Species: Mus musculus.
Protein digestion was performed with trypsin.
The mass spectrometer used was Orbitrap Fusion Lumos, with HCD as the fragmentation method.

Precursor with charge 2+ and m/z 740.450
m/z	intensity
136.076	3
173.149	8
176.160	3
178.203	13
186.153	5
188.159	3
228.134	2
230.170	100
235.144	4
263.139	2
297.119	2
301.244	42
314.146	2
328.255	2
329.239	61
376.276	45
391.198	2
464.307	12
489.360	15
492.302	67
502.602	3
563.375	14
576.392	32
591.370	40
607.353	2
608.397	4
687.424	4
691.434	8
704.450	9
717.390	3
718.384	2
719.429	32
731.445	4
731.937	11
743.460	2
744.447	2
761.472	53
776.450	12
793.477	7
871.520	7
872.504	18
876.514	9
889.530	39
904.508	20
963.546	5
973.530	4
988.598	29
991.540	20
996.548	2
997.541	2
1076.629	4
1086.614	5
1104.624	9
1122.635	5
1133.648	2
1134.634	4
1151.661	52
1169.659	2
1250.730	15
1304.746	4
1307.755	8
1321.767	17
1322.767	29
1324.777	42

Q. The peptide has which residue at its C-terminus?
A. K = lysine.

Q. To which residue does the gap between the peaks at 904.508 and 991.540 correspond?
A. Between the peaks lies a gap of 87.032, matching serine (S), for which the residue mass is 87.032.

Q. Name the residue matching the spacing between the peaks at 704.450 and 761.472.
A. Measured gap 57.022 versus residue mass 57.021: a match to glycine (G).

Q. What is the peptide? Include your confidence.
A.
1) [TMT6plex]-VYVQGQSLK[TMT6plex] (high, 99%)

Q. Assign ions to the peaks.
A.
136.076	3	Y immonium
173.149	8	unknown
176.160	3	unknown
178.203	13	unknown
186.153	5	unknown
188.159	3	unknown
228.134	2	int(VQ)
230.170	100	whole tag
235.144	4	int(YV-CO)
263.139	2	int(YV)
297.119	2	unknown
301.244	42	a1+
314.146	2	int(QGQ)
328.255	2	unknown
329.239	61	b1+
376.276	45	y1+
391.198	2	int(YVQ)
464.307	12	a2+
489.360	15	y2+
492.302	67	b2+
502.602	3	unknown
563.375	14	a3+
576.392	32	y3+
591.370	40	b3+
607.353	2	unknown
608.397	4	unknown
687.424	4	y4-NH3+
691.434	8	a4+
704.450	9	y4+
717.390	3	unknown
718.384	2	unknown
719.429	32	b4+
731.445	4	prec-H2O++
731.937	11	prec-NH3++
743.460	2	y5-H2O+
744.447	2	y5-NH3+
761.472	53	y5+
776.450	12	b5+
793.477	7	unknown
871.520	7	y6-H2O+
872.504	18	y6-NH3+
876.514	9	a6+
889.530	39	y6+
904.508	20	b6+
963.546	5	a7+
973.530	4	b7-H2O+
988.598	29	y7+
991.540	20	b7+
996.548	2	unknown
997.541	2	unknown
1076.629	4	a8+
1086.614	5	b8-H2O+
1104.624	9	b8+
1122.635	5	unknown
1133.648	2	y8-H2O+
1134.634	4	y8-NH3+
1151.661	52	y8+
1169.659	2	unknown
1250.730	15	unknown
1304.746	4	unknown
1307.755	8	unknown
1321.767	17	unknown
1322.767	29	unknown
1324.777	42	unknown

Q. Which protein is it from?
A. Complement factor H (Cfh, P06909), residues 405 to 413.

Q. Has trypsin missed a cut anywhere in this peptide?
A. Zero.

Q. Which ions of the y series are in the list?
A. y1, y2, y3, y4, y5, y6, y7 and y8.

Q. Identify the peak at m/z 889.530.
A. m/z 889.530 is assigned as y6+, that is, the last 6 residues (QGQSLK), charge 1+.